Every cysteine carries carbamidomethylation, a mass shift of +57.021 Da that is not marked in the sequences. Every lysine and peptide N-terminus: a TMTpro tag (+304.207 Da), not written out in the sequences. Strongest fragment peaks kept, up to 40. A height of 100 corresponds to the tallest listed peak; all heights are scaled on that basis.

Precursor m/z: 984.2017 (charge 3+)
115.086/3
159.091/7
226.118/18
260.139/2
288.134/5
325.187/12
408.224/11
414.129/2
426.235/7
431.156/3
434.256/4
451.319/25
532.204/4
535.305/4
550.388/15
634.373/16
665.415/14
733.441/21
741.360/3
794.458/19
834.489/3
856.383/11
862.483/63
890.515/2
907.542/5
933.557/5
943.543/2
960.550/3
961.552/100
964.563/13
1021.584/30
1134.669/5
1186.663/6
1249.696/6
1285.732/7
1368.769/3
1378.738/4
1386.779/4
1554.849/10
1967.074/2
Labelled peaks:
451.319 → y1 +K
550.388 → y2 +V
665.415 → y3 +D
794.458 → y4 +E
907.542 → y5 +L
964.563 → y6 +G
1021.584 → y7 +G
1134.669 → y8 +I
1249.696 → y9 +D
1378.738 → y10 +E
434.256 → b1 +E
535.305 → b2 +T
634.373 → b3 +V
733.441 → b4 +V
862.483 → b5 +E
961.552 → b6 +V
1186.663 → b8 +PQ
1285.732 → b9 +V
1386.779 → b10 +T
890.515 → y5-NH3
943.543 → b6-H2O
1368.769 → b10-H2O
1554.849 → b11-H2O
834.489 → a5
933.557 → a6
226.118 → internal PQ
260.139 → internal TW-CO
288.134 → internal TW
325.187 → internal VPQ
426.235 → internal PQVT
431.156 → internal WED
532.204 → internal TWED
741.360 → internal PQVTWE
159.091 → immonium W
Sequences that fit:
* ETVVEVPQVTWEDIGGLEDVK, 99%
Chemical formula: C120[13C]14H214N26[15N]4O43
Share of listed intensity explained: 93%
Bonds covered: 19 of 20
Source protein: Transitional endoplasmic reticulum ATPase (Vcp, P46462)
Neutral mass: 2949.583 Da
Residues the ladder does not order: P7-Q8

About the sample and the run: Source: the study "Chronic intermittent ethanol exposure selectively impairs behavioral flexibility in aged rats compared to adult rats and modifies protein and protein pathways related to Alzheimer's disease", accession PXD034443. Sample: Rattus norvegicus. The sample: material: hippocampus; time: aged (70 weeks old at start); tmt mix: ethanol gavage and water gavage rats; fraction: 19. The digestion used trypsin. Instrument = Q Exactive HF.